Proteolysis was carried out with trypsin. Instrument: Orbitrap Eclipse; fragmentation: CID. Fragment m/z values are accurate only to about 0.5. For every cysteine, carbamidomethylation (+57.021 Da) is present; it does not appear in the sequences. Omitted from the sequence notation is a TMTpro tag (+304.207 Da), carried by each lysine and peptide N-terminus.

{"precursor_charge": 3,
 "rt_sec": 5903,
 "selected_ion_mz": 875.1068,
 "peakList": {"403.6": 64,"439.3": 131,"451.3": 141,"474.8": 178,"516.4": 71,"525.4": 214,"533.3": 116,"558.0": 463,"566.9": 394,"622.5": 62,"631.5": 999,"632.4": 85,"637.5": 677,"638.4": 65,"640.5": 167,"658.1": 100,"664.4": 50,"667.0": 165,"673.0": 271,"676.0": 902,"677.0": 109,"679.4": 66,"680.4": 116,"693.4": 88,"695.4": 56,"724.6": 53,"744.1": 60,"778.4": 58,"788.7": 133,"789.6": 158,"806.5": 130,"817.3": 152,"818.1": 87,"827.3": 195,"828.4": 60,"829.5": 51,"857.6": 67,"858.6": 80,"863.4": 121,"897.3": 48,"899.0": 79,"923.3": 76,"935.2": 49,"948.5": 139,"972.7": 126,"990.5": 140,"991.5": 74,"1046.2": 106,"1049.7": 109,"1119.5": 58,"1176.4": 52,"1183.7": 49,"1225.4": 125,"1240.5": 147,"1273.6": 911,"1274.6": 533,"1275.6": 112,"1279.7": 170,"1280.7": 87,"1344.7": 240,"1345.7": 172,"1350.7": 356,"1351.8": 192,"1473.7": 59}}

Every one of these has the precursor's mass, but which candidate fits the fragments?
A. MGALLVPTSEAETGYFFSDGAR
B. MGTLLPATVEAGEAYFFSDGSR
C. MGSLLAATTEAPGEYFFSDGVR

Answer: C (MGSLLAATTEAPGEYFFSDGVR).

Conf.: 0.99
Ions assigned: 439.3 b6++, 474.8 b7++, 525.4 b8++, 533.3 y5, 637.5 y11++, 640.5 b10++, 667.0 b11-H2O++, 673.0 y12++, 676.0 b11++, 680.4 y6, 693.4 b4, 724.6 b12++, 744.1 b13-H2O++, 778.4 a5, 806.5 b5, 817.3 b14++, 827.3 y7, 828.4 y7 isotope, 899.0 b15++, 948.5 b7, 972.7 b16++, 990.5 y8, 991.5 y8 isotope, 1046.2 b17++, 1049.7 b8, 1119.5 y9, 1176.4 y10, 1225.4 b21++, 1273.6 y11, 1274.6 y11 isotope, 1279.7 b10, 1280.7 b10 isotope, 1344.7 y12, 1345.7 y12 isotope, 1350.7 b11, 1351.8 b11 isotope, 1473.7 y13